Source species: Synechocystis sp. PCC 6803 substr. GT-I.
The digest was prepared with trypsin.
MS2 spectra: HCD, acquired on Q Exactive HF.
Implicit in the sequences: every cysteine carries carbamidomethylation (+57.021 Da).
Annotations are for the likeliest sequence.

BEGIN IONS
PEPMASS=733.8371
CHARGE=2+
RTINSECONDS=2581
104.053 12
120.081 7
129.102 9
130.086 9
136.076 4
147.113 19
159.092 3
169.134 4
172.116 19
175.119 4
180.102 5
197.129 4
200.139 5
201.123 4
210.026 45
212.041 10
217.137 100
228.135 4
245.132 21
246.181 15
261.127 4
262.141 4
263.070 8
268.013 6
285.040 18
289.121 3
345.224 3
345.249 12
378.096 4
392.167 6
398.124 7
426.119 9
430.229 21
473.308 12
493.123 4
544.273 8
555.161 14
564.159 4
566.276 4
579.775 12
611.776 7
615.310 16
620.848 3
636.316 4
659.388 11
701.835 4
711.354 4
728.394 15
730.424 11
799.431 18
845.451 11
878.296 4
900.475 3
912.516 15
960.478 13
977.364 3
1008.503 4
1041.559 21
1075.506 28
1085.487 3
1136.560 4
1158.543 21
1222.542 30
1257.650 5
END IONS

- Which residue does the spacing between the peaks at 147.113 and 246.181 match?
  The interval measures 99.068 and matches valine (V), residue mass 99.068.

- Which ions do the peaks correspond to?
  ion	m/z
y1 +K	147.113
y2 +V	246.181
y3 +V	345.249
y4 +Q	473.308
y5 +W	659.388
y6 +A	730.424
y7 +D	845.451
y8 +D	960.478
y9 +D	1075.506
y10 +M[+15.9949]	1222.542
y10^2	611.776
b2 +MI	245.132
b3 +M[+15.9949]	392.167
y1-18	129.102
y1-17	130.086
y10-64	1158.543
y10-64^2	579.775
a2	217.137
precursor-64^2	701.835
QV-28 internal	200.139
QV internal	228.135
IM[+15.9949] internal	261.127
M[+15.9949]D internal	263.070
M[+15.9949]DD internal	378.096
M[+15.9949]DDD internal	493.123
imm M	104.053
imm W	159.092

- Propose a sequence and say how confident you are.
  MIM[+15.9949]DDDAWQVVK
ID confidence: firm
Alternatives: n/a

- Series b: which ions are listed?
  b2 and b3.